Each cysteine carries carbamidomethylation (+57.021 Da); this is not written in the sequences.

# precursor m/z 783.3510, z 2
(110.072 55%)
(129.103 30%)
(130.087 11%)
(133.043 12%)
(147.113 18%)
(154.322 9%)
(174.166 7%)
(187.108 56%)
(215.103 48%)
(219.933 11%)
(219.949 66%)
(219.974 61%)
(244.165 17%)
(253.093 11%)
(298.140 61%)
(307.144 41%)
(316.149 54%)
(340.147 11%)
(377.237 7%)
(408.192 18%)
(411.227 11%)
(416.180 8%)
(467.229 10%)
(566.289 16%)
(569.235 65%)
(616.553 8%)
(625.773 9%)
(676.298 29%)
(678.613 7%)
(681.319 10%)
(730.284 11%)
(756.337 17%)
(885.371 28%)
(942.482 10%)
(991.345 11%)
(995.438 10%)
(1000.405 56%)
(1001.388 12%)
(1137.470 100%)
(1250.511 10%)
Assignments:
147.113: y1 +K
307.144: y2 +C
408.192: y3 +T
756.337: y6 +GQY
885.371: y7 +E
1000.405: y8 +D
1137.470: y9 +H
569.235: y9(2+)
625.773: y10(2+) +I
676.298: y11(2+) +T
215.103: b2 +DV
316.149: b3 +T
566.289: b5 +IH
681.319: b6 +D
995.438: b9 +EGQ
129.103: y1-H2O
130.087: y1-NH3
298.140: b3-H2O
411.227: b4-H2O
187.108: a2
253.093: int(HD)
110.072: imm(H)
133.043: imm(C(cam))
Assignment: DVTIHDEGQYTCK [0.99]
Modified residues: only the fixed ones; Theoretical neutral mass: 1564.6828 Da; Mass error: +3.0 ppm; Intensity explained: 73%; Cleavages seen: 10 of 12; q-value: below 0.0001; Species: Drosophila melanogaster; Neutral mass: 1564.687 Da; Residues whose order the peaks leave open: D1-V2, G8-Q9

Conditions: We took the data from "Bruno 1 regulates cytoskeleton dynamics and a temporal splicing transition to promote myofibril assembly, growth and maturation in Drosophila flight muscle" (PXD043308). Biological source: Drosophila melanogaster. Experimental condition: material: flight muscle. Digestion was done with trypsin. Mass spectrometer: Q Exactive HF. Fragmentation method: HCD.